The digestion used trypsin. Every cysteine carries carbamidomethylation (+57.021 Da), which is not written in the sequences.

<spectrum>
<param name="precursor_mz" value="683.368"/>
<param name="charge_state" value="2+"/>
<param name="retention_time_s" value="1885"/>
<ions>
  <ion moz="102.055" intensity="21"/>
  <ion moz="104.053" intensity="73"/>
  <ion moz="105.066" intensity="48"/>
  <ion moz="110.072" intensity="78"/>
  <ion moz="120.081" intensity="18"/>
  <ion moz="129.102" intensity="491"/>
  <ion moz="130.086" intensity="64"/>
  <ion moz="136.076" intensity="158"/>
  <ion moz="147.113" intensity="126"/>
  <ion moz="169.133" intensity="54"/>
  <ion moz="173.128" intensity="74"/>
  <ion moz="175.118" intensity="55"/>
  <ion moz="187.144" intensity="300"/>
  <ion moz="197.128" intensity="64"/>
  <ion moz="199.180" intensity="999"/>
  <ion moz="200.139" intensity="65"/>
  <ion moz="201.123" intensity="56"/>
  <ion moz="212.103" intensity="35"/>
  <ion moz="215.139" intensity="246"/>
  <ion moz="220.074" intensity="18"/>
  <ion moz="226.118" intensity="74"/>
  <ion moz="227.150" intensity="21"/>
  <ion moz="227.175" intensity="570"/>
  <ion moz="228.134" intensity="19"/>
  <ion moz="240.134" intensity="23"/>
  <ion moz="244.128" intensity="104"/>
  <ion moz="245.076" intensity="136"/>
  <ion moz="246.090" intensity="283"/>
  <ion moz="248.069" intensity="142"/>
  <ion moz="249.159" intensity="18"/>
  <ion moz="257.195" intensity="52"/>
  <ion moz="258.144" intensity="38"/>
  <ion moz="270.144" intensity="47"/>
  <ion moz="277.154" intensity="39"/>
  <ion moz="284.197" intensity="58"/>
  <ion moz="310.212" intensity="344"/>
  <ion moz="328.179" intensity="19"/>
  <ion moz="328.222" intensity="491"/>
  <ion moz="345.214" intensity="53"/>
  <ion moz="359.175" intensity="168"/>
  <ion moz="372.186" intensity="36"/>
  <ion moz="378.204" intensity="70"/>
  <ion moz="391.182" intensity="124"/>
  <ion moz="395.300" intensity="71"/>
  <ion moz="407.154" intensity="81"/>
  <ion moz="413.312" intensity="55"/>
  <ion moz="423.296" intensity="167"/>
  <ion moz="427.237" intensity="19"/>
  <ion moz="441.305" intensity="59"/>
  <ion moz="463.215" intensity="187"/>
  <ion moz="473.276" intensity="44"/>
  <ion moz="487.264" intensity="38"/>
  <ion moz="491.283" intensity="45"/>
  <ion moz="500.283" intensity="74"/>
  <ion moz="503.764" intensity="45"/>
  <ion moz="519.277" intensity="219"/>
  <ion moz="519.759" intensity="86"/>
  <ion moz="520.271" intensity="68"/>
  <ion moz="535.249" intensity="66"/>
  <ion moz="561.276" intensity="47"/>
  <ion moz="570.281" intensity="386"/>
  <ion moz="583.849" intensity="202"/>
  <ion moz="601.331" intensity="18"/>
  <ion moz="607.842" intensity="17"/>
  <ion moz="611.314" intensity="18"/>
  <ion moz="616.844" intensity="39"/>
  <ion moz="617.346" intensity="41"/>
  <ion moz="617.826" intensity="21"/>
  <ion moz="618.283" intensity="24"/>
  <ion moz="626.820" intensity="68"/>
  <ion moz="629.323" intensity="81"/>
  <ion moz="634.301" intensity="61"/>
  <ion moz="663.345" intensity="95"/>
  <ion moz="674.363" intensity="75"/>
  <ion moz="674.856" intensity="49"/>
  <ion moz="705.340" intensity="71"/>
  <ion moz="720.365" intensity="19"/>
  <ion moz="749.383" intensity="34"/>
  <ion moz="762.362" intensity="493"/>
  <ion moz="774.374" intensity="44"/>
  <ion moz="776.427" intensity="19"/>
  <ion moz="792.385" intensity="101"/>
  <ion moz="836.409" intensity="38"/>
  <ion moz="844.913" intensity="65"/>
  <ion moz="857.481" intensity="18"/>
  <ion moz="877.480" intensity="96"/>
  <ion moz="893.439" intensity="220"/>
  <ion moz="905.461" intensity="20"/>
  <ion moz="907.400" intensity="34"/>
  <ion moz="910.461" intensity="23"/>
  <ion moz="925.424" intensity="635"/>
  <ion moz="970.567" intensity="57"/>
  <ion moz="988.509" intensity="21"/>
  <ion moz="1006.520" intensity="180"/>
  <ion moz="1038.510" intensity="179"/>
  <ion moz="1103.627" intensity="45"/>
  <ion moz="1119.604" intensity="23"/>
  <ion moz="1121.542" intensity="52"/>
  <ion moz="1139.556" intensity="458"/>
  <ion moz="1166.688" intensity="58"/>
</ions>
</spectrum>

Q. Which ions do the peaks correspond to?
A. 391.182 y3; 519.277 y4; 634.301 y5; 705.340 y6; 762.362 y7; 925.424 y8; 463.215 y8++; 1038.510 y9; 519.759 y9++; 1139.556 y10; 570.281 y10++; 626.820 y11++; 227.175 b2; 328.222 b3; 441.305 b4; 616.844 b11++; 245.076 y2-H2O; 1121.542 y10-H2O; 561.276 y10-H2O++; 310.212 b3-H2O; 423.296 b4-H2O; 607.842 b11-H2O++; 199.180 a2; 413.312 a4; 674.363 prec-H2O++; 674.856 prec-NH3++; 187.144 internal-IT-CO; 197.128 internal-IT-H2O; 215.139 internal-IT; 240.134 internal-KE-H2O; 244.128 internal-DK; 249.159 internal-LY-CO; 257.195 internal-KK; 258.144 internal-KE; 277.154 internal-LY; 372.186 internal-GADK; 378.204 internal-TLY; 407.154 internal-YGAD; 491.283 internal-ITLY; 102.055 Imm-E; 136.076 Imm-Y; 617.346 b11++ 13C

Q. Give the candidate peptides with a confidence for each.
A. LITLYGADKKED - 0.99

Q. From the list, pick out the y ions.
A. y3, y4, y5, y6, y7, y8, y9, y10 and y11.

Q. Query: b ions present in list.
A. b2, b3, b4 and b11.

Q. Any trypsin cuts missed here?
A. It contains 2, located after K9 and K10.

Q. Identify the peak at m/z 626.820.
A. m/z 626.820 represents y11++, namely the last 11 residues (ITLYGADKKED), charge 2+.